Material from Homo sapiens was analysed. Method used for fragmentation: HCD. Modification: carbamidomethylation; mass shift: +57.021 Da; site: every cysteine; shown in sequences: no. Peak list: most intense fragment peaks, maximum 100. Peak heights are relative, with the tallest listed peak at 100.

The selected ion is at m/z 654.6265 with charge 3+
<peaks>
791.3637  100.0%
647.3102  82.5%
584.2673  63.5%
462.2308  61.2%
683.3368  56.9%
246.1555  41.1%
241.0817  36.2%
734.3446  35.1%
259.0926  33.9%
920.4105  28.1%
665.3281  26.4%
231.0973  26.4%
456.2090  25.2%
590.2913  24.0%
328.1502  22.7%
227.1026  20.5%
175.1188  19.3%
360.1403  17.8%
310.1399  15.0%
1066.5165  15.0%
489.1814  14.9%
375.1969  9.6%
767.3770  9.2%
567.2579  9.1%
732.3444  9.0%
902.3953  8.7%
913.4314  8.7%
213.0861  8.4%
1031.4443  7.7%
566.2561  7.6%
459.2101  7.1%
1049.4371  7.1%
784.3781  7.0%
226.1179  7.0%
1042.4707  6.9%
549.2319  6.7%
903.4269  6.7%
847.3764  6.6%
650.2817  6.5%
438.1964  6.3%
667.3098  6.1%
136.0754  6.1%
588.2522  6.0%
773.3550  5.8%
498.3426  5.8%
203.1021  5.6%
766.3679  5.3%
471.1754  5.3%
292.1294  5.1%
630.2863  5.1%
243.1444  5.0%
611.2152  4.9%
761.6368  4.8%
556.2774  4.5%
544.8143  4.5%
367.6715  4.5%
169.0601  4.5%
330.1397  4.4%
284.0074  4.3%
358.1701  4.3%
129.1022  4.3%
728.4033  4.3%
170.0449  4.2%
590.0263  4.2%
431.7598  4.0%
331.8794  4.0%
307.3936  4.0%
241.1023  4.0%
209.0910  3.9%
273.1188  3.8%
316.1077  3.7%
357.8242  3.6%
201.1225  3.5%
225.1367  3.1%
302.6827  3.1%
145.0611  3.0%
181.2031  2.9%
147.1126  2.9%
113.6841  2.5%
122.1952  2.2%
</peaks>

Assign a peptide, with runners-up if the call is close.
PETQGAVTEEEGSGQSEAR (0.99)

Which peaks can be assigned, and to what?
791.3637 y8; 647.3102 y6; 584.2673 b6; 462.2308 y4; 683.3368 b7; 246.1555 y2; 241.0817 int. EE-H2O; 734.3446 y7; 259.0926 int. EE; 920.4105 y9; 665.3281 b7-H2O; 231.0973 int. ET; 456.2090 b4; 590.2913 y5; 328.1502 b3; 227.1026 b2; 175.1188 y1; 360.1403 int. TEE; 310.1399 b3-H2O; 489.1814 int. TEEE; 375.1969 y3; 902.3953 y9-H2O; 913.4314 b9; 213.0861 int. ET-H2O; 1031.4443 y10-H2O; 566.2561 b6-H2O; 459.2101 int. VTEE; 1049.4371 y10; 784.3781 b8; 1042.4707 b10; 438.1964 b4-H2O; 773.3550 y8-H2O; 203.1021 int. ET-CO; 766.3679 b8-H2O; 630.2863 y6-NH3; 367.6715 y7++; 330.1397 int. GSGQ; 358.1701 y3-NH3; 209.0910 b2-H2O; 273.1188 int. SGQ; 201.1225 int. VT; 145.0611 int. GS

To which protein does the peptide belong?
Ras and Rab interactor 1 (RIN1, Q13671), residues 707 to 725.

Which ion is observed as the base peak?
The signal at m/z 791.3637 corresponds to y8, namely the last 8 residues (GSGQSEAR), charge 1+.

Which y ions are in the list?
y1, y2, y3, y4, y5, y6, y7, y8, y9 and y10.